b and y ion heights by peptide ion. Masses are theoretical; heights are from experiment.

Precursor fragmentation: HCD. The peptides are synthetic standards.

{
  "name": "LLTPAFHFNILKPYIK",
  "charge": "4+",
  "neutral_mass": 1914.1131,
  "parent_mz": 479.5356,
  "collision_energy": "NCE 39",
  "MZ": [147.1128, 227.1754, 260.1969, 260.6601, 328.2231, 423.2602, 424.9203, 473.9431, 520.3130, 529.9730, 568.3474, 636.8768, 643.3813, 648.4079, 710.4110, 745.9296, 746.9374, 761.4920, 794.4559, 874.5760, 988.6190, 1041.5516, 1135.6874, 1272.7463],
  "I": [35, 30, 33, 6, 3, 13, 2, 2, 100, 6, 3, 18, 2, 23, 7, 6, 2, 17, 7, 5, 13, 5, 16, 2],
  "ann": ["y1", "b2", "y2", "y4++", "b3", "y3", "y10+++", "y11+++", "y4", "y13+++", "y9++", "y10++", "b6", "y5", "y11++", "y12++", "b13++", "y6", "y13++", "y7", "y8", "b9", "y9", "y10"]
}

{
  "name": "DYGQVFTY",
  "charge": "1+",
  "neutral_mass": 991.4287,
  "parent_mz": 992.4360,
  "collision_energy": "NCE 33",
  "MZ": [182.0812, 279.0975, 283.1288, 336.1190, 430.1973, 464.1776, 563.2460, 710.3144],
  "I": [4, 100, 25, 31, 5, 85, 42, 5],
  "ann": ["y1", "b2", "y2", "b3", "y3", "b4", "b5", "b6"]
}

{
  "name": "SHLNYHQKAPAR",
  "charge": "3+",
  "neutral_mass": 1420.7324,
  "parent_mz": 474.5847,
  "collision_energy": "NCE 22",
  "MZ": [175.1190, 225.0982, 271.6741, 335.7034, 338.1823, 343.2088, 376.6774, 404.2328, 414.2459, 440.7067, 452.2252, 485.7645, 504.7541, 540.2727, 542.3409, 542.7859, 599.3280, 615.2885, 624.3176, 670.3995, 752.3475],
  "I": [1, 39, 2, 9, 10, 5, 6, 3, 11, 14, 2, 3, 8, 6, 9, 25, 100, 4, 2, 6, 7],
  "ann": ["y1", "b2", "y5++", "y6++", "b3", "y3", "b6++", "y7++", "y4", "b7++", "b4", "y8++", "b8++", "b9++", "y5", "y9++", "y10++", "b5", "b11++", "y6", "b6"]
}